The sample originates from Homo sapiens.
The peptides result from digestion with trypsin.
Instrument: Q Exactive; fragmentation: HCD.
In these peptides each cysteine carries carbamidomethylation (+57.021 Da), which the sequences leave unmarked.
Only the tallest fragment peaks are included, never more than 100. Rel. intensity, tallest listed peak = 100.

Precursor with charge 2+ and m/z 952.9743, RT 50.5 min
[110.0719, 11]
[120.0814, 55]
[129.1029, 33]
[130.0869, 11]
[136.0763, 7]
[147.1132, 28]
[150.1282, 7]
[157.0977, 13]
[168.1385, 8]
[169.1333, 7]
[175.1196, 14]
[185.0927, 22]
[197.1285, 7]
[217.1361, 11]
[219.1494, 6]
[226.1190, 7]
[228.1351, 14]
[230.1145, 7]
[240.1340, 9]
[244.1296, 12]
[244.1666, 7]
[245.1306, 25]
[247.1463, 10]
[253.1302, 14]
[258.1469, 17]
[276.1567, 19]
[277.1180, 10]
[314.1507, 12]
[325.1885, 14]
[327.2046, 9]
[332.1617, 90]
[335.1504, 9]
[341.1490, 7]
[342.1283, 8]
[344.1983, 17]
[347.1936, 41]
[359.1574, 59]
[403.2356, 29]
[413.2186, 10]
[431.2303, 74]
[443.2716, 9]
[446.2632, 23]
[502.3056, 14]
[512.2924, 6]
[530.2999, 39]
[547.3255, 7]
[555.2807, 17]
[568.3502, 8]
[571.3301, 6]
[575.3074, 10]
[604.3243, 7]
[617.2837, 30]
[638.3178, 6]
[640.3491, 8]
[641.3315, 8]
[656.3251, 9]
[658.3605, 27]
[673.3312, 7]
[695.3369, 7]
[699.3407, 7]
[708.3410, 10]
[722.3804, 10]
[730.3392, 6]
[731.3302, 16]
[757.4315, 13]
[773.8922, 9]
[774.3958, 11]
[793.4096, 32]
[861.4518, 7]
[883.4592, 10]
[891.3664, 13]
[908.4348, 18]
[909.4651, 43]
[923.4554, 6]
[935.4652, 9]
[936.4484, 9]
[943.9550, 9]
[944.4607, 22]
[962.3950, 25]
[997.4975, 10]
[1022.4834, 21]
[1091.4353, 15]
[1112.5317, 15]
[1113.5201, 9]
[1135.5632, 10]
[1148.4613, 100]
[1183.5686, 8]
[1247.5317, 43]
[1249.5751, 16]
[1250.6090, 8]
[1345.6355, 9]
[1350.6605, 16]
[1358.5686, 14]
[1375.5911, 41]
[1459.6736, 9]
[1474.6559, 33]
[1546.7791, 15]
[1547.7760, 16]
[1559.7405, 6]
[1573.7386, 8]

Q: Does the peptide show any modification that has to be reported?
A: Yes, the peptide is modified: deamidation on N10.

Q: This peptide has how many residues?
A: 17 residues.

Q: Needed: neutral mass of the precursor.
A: Taking the proton mass 1.00728 off the m/z and then multiplying by 2 gives 1903.934 Da.

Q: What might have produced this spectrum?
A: KDDPVTNLNN[Deamidated]AFEVAEK [secure, 99%]

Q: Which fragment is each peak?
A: b3 (359.1574) | F immonium (120.0814) | y3 (347.1936) | y1-H2O (129.1029) | y7 (793.4096) | y1 (147.1132) | y4 (446.2632) | parent-NH3(2+) (944.4607) | y9 (1022.4834) | y2 (276.1567) | y8 (908.4348) | b5 (555.2807) | y2-H2O (258.1469) | y14 isotope (1547.7760) | y12 (1350.6605) | y14 (1546.7791) | b10 (1112.5317) | b2 (244.1296) | y1-NH3 (130.0869) | y14(2+) isotope (774.3958) | y6 (722.3804) | y10 (1135.5632) | b8 (883.4592) | y5 (575.3074) | b9 (997.4975) | y14(2+) (773.8922) | b6 (656.3251) | parent-H2O(2+) (943.9550) | b13 (1459.6736) | b11 (1183.5686) | b3-NH3 (342.1283) | b2-H2O (226.1190) | b3-H2O (341.1490) | b13(2+) (730.3392) | b6-H2O (638.3178)

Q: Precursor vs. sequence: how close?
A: The error is +9.3 ppm, given a calculated m/z of 952.9654.

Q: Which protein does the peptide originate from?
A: Alpha-actinin-4 (ACTN4, O43707), residues 217 to 233.

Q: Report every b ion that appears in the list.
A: b2, b3, b5, b6, b8, b9, b10, b11 and b13.

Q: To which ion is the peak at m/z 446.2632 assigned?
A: At m/z 446.2632 the ion is y4, which denotes the last 4 residues (VAEK), charge 1+.